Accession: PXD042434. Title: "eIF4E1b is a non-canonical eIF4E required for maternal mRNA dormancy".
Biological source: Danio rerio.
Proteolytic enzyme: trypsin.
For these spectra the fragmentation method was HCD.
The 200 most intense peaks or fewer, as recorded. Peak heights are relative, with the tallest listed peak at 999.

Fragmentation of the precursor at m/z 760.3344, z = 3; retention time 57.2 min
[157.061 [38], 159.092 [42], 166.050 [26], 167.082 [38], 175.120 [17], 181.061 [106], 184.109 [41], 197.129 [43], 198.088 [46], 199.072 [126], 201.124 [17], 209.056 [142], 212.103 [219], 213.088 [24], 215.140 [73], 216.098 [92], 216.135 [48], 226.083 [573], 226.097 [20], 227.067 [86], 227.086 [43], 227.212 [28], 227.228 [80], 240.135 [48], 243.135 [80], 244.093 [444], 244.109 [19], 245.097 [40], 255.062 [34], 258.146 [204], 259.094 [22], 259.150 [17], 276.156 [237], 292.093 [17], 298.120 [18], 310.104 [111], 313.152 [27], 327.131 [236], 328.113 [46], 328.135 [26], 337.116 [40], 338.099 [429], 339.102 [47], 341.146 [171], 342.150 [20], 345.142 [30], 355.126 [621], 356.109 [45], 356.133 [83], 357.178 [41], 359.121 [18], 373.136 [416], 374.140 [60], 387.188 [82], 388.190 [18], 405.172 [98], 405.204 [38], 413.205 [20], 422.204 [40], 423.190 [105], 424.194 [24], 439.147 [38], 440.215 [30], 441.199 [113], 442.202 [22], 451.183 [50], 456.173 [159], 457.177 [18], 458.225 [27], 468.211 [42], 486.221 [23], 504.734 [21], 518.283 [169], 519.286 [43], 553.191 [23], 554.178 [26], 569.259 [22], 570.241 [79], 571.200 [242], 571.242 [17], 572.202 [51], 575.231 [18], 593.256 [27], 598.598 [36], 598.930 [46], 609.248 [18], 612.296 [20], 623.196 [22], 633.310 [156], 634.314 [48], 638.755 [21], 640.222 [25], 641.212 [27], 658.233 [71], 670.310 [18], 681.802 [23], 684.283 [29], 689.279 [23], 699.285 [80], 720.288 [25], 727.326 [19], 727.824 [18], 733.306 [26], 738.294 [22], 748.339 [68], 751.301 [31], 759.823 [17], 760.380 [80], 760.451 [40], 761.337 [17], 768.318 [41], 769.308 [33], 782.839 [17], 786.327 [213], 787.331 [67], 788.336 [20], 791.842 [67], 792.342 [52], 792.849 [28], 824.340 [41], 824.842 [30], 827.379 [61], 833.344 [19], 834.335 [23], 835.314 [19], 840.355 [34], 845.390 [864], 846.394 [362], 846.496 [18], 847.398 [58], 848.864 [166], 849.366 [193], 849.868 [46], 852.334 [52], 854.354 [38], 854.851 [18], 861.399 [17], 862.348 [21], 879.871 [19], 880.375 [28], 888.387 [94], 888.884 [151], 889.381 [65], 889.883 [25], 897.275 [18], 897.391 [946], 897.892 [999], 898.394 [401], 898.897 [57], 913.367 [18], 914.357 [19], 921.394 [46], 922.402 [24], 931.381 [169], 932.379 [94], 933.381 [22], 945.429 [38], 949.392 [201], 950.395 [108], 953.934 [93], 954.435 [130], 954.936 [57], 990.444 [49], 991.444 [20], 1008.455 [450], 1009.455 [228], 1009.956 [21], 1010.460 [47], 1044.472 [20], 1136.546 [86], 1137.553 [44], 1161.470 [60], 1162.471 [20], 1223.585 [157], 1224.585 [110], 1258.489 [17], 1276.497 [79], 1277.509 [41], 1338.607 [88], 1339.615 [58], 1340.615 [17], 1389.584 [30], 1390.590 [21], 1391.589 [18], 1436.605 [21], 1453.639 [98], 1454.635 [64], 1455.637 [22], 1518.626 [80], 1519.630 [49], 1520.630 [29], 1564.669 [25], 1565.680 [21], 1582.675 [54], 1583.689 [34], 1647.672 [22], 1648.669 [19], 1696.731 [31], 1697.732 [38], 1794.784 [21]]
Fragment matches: 276.156 = y2 +EK, 518.283 = y4 +LE, 633.310 = y5 +D, 748.339 = y6 +D, 845.390 = y7 +P, 1008.455 = y8 +Y, 504.734 = y8++, 1136.546 = y9 +K, 1223.585 = y10 +S, 612.296 = y10++, 1338.607 = y11 +D, 1453.639 = y12 +D, 727.326 = y12++, 1582.675 = y13 +E, 791.842 = y13++, 1696.731 = y14 +N, 848.864 = y14++, 897.391 = y15++ +P, 953.934 = y16++ +L, 244.093 = b2 +EN, 373.136 = b3 +E, 486.221 = b4 +L, 258.146 = y2-H2O, 387.188 = y3-H2O, 827.379 = y7-H2O, 990.444 = y8-H2O, 1436.605 = y12-NH3, 1564.669 = y13-H2O, 782.839 = y13-H2O++, 840.355 = y14-NH3++, 888.387 = y15-H2O++, 888.884 = y15-NH3++, 945.429 = y16-NH3++, 226.083 = b2-H2O, 227.067 = b2-NH3, 355.126 = b3-H2O, 356.109 = b3-NH3, 468.211 = b4-H2O, 216.098 = a2, 345.142 = a3, 458.225 = a4, 184.109 = PN-CO internal, 212.103 = PN internal, 213.088 = PD internal, 215.140 = EL-CO internal, 216.135 = SK internal, 243.135 = EL internal, 259.094 = EE internal, 328.113 = PDD internal, 341.146 = PNE internal, 357.178 = NEL internal, 359.121 = NED internal, 441.199 = PDDL internal, 456.173 = PNED internal, 570.241 = PDDLE internal, 571.200 = PNEDD internal, 658.233 = PNEDDS internal, 699.285 = PDDLEE internal, 227.086 = b2-H2O 13C, 245.097 = b2 13C, 259.150 = y2-H2O 13C, 342.150 = PNE internal 13C, 356.133 = b3-H2O 13C, 374.140 = b3 13C, 388.190 = y3-H2O 13C, 442.202 = PDDL internal 13C, 457.177 = PNED internal 13C, 519.286 = y4 13C, 571.242 = PDDLE internal 13C, 572.202 = PNEDD internal 13C, 634.314 = y5 13C, 727.824 = y12++ 13C, 792.342 = y13++ 13C, 792.849 = y13++ 13C2, 846.394 = y7 13C, 847.398 = y7 13C2, 849.366 = y14++ 13C, 849.868 = y14++ 13C2, 889.381 = y15-NH3++ 13C, 889.883 = y15-NH3++ 13C2, 897.892 = y15++ 13C, 898.394 = y15++ 13C2, 898.897 = y15++ 13C3, 954.435 = y16++ 13C, 954.936 = y16++ 13C2, 991.444 = y8-H2O 13C, 1009.455 = y8 13C, 1010.460 = y8 13C2, 1137.553 = y9 13C, 1224.585 = y10 13C, 1339.615 = y11 13C, 1340.615 = y11 13C2, 1454.635 = y12 13C, 1455.637 = y12 13C2, 1565.680 = y13-H2O 13C, 1583.689 = y13 13C, 1697.732 = y14 13C
Best hit: ENELPNEDDSKYPDDLEEK (firm)
Elemental formula: C95H143N23O42
Theoretical neutral mass: 2277.9761 Da
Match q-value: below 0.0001
Protein's organism: Danio rerio